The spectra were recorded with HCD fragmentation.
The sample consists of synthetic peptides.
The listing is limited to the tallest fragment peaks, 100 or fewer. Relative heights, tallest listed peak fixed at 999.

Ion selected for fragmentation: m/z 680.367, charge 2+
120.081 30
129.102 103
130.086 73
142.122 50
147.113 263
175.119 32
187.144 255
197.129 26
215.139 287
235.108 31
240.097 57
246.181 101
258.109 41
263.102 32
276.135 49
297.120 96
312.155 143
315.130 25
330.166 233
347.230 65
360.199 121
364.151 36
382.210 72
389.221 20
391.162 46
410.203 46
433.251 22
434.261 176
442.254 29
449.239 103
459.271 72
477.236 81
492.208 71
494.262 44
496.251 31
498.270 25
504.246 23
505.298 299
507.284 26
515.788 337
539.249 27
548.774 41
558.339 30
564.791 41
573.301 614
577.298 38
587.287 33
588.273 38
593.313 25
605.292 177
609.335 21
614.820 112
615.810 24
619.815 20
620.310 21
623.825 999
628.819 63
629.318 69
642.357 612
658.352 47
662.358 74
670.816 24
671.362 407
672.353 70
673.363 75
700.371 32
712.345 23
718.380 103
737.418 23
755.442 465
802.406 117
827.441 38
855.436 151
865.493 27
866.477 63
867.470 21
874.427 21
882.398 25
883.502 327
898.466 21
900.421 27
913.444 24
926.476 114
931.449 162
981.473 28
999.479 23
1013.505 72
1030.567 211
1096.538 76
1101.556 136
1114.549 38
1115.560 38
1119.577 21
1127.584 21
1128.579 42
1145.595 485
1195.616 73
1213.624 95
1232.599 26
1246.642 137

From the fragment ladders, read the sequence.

Precursor m/z = 680.367, charge = 2+, neutral mass = 1358.719 Da.

y ions, from the C-terminus, starting at water plus a proton (19.018):
y1 147.113: +128.095 = K
y2 246.181: +99.068 = V
y3 347.230: +101.049 = T
y4 434.261: +87.031 = S
y5 505.298: +71.037 = A
y6 642.357: +137.059 = H
y7 755.442: +113.085 = L/I
y8 883.502: +128.060 = Q
y9 1030.567: +147.065 = F
y10 1145.595: +115.028 = D
y11 1246.642: +101.047 = T
Mass difference, last y ion to MH+: 113.08 = L/I

b ladder from the N-terminus, baseline proton = 1.007:
b2 215.139: +214.132 = perhaps L/I + T (order unknown)
b3 330.166: +115.027 = D
b4 477.236: +147.070 = F
b5 605.292: +128.056 = Q
b6 718.380: +113.088 = L/I
b7 855.436: +137.056 = H
b8 926.476: +71.040 = A
b9 1013.505: +87.029 = S
b10 1114.549: +101.044 = T
b11 1213.624: +99.075 = V
Between the last b ion and the whole peptide (MH+ - H2O): 128.09 = K

Peptide: ITDFQLHASTVK | calculated mass: 1358.719 Da. The masses do not tell L from I, so that choice is not read from the ladders.

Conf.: secure
Peak identities: y11^2 (623.83), y10^2 (573.30), y6 (642.36), y10 (1145.60), y7 (755.44), precursor-18^2 (671.36), y9^2 (515.79), y8 (883.50), y5 (505.30), b2 (215.14), y1 (147.11), a2 (187.14), b3 (330.17), y9 (1030.57), b5 (605.29), y4 (434.26), b7 (855.44), b3-18 (312.16), y11 (1246.64), b8 (926.48), y11-18^2 (614.82), b6 (718.38), y1-18 (129.10), a4 (449.24), y2 (246.18), b11 (1213.62), b4 (477.24), b10-18 (1096.54), y1-17 (130.09), b11-18 (1195.62), b9 (1013.51), internal-TDFQ (492.21), y3 (347.23), y8-17 (866.48), internal-FQ (276.14), internal-DFQ (391.16), y10-17^2 (564.79), b10-18^2 (548.77), b5-17 (588.27), a5 (577.30), b10 iso1 (1115.56), a7 (827.44), b10 (1114.55), internal-TDF (364.15), b5-18 (587.29), internal-DF (263.10), b6-18 (700.37), internal-DF-28 (235.11), imm F (120.08), y8^2 (442.25), y8-18 (865.49), b2-18 (197.13), internal-DFQL (504.25), y8-18^2 (433.25), y10-18 (1127.58), internal-FQL (389.22)
Apparently also in the isolation window: EQGLEEDVVGQR/2 at m/z 679.83, with y1 (175.12), b2 (258.11), b3 (315.13), y3 (360.20), y4 (459.27), y5 (558.34), y6 (673.36), y7 (802.41), y8 (931.45), y10 (1101.56)